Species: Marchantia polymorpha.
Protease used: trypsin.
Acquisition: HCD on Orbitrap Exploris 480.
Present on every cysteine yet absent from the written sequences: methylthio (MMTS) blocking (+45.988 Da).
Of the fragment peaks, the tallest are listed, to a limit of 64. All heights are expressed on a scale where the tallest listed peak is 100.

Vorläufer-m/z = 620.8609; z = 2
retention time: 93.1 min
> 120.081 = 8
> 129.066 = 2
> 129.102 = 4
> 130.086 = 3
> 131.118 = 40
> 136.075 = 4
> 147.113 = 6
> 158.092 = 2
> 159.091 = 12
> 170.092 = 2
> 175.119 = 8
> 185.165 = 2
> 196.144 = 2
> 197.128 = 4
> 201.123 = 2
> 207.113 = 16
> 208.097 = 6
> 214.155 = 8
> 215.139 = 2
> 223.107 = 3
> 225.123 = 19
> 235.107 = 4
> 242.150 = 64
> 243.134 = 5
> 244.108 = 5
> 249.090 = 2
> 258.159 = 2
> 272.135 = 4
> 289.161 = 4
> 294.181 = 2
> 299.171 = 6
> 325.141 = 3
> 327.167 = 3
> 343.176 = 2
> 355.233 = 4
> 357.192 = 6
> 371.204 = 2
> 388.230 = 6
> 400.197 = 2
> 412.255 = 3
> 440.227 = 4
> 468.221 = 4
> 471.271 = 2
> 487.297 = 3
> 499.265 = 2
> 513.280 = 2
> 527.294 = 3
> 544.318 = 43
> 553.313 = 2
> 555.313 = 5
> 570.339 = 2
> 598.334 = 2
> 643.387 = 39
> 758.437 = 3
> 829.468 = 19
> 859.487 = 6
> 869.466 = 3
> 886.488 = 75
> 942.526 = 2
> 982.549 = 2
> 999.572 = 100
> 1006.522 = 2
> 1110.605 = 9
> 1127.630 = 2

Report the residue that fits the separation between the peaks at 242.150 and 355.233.
Measured gap 113.083 versus residue mass 113.084: a match to leucine or isoleucine (L/I).

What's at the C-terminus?
Arginine (R).

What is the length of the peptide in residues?
Residue count: 11.

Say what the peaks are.
158.092 y1-NH3, 159.091 immonium W, 175.119 y1, 214.155 a2, 225.123 b2-NH3, 242.150 b2, 244.108 int(GW), 272.135 y2-NH3, 289.161 y2, 299.171 int(QLG), 343.176 int(GWV), 355.233 b3, 357.192 int(LGW), 371.204 y3-NH3, 388.230 y3, 400.197 int(GWVG), 412.255 b4, 487.297 y4, 527.294 y5-NH3, 544.318 y5, 570.339 a5, 598.334 b5, 643.387 y6, 829.468 y7, 869.466 y8-NH3, 886.488 y8, 982.549 y9-NH3, 999.572 y9, 1110.605 y10-NH3, 1127.630 y10

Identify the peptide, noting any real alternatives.
LQLGWVGVVNR
Confidence: very high
Alternatives: -